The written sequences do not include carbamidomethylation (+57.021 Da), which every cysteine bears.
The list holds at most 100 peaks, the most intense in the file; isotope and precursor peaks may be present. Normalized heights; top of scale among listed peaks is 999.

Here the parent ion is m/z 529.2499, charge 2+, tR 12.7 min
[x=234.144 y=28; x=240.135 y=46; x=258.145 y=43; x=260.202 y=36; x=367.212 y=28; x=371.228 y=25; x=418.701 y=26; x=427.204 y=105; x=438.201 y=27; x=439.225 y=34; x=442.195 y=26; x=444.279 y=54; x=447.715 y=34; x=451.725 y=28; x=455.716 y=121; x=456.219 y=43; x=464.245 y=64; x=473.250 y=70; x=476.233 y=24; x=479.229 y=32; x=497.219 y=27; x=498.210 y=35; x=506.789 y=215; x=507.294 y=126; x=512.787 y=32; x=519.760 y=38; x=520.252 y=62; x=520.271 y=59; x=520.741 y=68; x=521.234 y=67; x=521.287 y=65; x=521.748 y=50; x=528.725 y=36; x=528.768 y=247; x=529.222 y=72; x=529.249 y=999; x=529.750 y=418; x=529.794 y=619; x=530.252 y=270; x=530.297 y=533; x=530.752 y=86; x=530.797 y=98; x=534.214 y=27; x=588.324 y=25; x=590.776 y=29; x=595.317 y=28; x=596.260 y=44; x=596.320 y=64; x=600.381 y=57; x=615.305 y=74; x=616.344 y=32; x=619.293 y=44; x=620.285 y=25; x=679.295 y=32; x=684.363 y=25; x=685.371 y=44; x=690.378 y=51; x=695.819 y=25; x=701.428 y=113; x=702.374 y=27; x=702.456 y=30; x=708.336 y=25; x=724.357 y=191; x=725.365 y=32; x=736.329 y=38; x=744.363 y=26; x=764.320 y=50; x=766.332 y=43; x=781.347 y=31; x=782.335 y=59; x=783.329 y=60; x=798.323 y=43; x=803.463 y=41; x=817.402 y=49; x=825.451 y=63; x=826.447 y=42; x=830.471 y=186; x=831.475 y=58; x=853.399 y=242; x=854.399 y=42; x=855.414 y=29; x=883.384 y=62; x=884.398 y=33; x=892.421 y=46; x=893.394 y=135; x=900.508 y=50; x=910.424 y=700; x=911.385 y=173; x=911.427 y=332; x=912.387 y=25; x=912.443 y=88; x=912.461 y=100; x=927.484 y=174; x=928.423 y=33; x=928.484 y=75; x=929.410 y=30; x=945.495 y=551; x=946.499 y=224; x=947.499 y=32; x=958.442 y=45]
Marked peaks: 439.225 [y3], 595.317 [y4], 724.357 [y5], 853.399 [y6], 427.204 [y6 2+], 910.424 [y7], 455.716 [y7 2+], 619.293 [b5], 782.335 [b6], 911.385 [b7], 258.145 [y2-H2O], 892.421 [y7-H2O], 893.394 [y7-NH3], 764.320 [b6-H2O], 520.252 [p-H2O 2+], 520.741 [p-NH3 2+], 529.249 [p 2+], 456.219 [y7 2+ isotope], 529.750 [p 2+ isotope], 530.252 [p 2+ 2nd isotope], 530.752 [p 2+ 3rd isotope], 725.365 [y5 isotope], 854.399 [y6 isotope], 911.427 [y7 isotope], 912.387 [b7 isotope]
Candidate: FGEERYEK (0.99)
Modifications: none
Calculated mass: 1056.4876 Da
Error: -2.2 ppm
Neutral mass: 1056.485 Da

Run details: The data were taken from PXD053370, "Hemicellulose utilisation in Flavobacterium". Source organism: Flavobacterium sp. F52. Sample conditions: strain: DSM2064 (UW101); material: whole cells; medium: minimal A medium with glucose. Proteolytic enzyme: trypsin. Instrument used: Orbitrap Fusion.